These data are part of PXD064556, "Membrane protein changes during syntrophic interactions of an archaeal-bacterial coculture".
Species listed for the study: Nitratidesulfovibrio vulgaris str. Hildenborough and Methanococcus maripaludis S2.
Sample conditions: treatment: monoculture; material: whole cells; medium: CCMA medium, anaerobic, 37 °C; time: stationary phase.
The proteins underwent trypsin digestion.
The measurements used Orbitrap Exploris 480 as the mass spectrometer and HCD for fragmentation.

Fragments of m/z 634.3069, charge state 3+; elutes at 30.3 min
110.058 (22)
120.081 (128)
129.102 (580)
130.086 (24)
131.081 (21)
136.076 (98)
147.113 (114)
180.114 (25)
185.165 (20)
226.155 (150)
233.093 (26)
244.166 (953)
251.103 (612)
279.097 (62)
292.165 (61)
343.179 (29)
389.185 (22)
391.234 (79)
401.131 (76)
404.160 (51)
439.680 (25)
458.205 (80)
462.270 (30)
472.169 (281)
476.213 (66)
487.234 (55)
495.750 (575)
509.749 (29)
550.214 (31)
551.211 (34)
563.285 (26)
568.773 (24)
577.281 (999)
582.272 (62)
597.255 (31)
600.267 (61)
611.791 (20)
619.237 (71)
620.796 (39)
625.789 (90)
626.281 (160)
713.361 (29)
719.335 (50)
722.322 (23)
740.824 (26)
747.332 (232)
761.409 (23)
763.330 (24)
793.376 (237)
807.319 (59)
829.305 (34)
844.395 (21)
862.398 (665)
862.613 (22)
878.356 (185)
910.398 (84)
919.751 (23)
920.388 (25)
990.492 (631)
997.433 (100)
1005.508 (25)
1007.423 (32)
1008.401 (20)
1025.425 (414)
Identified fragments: {"244.166": "y_2", "129.102": "y_1-H2O", "226.155": "y_2-H2O", "147.113": "y_1", "713.361": "y_13++", "1005.508": "y_9", "130.086": "y_1-NH3", "722.322": "y_6", "131.081": "a_2"}
Best hit: ASAMDPSHVALVSMEMPK [90%]
Modifications: none | Monoisotopic mass: 1899.8893 Da | Precursor error: +5.0 ppm | Taxon: Methanococcus maripaludis